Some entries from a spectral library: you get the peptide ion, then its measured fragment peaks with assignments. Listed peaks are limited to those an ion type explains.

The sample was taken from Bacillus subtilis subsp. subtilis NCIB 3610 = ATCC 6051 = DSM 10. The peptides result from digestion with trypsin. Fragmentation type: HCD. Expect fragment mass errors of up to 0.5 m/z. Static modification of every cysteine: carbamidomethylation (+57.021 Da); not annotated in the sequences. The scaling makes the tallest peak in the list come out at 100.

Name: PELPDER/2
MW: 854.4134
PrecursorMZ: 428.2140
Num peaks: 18
227.17 89 b2
258.66 5 y4++
286.21 3 y2-H2O
287.15 4 y2-NH3
304.21 100 y2
315.26 2 y5++
340.15 21 b3
402.15 3 y3-NH3
499.12 8 y4-NH3
516.15 66 y4
517.07 10 y4 M+1
552.21 5 b5
553.23 1 b5 M+1
612.21 2 y5-NH3
629.33 67 y5
740.31 5 y6-H2O
758.29 46 y6
759.41 7 y6 M+1
Probability: 99%

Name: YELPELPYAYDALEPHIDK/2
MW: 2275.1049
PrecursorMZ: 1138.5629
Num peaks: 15
244.08 18 y2-H2O
265.11 35 a2
293.08 81 b2
375.19 17 y3
406.04 26 b3
512.21 11 y4
604.17 12 a5
609.17 100 y5
610.12 40 y5 M+1
614.20 6 b5-H2O
632.09 34 b5
717.26 33 a6
745.34 17 b6
851.34 7 y7
922.24 19 y8
Probability: 99%

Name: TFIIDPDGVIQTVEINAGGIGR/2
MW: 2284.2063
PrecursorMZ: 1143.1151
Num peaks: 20
221.19 44 a2
232.15 9 y2
249.16 100 b2
362.29 67 b3
385.09 6 y4-NH3
459.24 14 y5
475.15 11 b4
530.17 13 y6
572.13 6 b5-H2O
590.12 11 b5
644.23 23 y7
757.31 20 y8
841.17 11 b8-H2O
848.49 17 y17++
886.54 31 y9
958.36 10 b9
959.55 5 b9 M+1
1086.41 29 y11
1087.52 10 y11 M+1
1197.57 7 y12-NH3
Probability: 99%